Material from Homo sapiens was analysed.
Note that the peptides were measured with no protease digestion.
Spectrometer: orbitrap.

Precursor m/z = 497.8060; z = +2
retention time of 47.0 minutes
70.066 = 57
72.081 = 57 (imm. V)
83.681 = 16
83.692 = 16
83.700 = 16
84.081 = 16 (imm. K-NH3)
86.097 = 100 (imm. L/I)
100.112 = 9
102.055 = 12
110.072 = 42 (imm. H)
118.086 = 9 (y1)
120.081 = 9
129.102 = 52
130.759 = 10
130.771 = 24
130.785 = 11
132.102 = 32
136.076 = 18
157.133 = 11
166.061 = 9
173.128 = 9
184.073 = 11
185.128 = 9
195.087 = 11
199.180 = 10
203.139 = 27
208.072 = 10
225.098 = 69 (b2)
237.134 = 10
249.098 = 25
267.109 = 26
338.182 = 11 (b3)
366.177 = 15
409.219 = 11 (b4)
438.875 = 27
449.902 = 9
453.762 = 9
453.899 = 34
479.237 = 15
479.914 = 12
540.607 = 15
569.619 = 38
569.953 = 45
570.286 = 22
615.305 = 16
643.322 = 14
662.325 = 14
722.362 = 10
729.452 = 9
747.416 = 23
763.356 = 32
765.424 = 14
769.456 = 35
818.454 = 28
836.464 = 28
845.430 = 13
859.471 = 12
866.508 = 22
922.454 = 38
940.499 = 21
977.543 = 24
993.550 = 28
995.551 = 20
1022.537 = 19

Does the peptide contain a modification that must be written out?
None.

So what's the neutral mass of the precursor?
A neutral mass of 993.597 Da follows from (m/z − 1.00728) × 2.

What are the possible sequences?
SHLAIVQKV (0.90)

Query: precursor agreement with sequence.
The calculated m/z comes out at 497.8058, for an error of +0.3 ppm.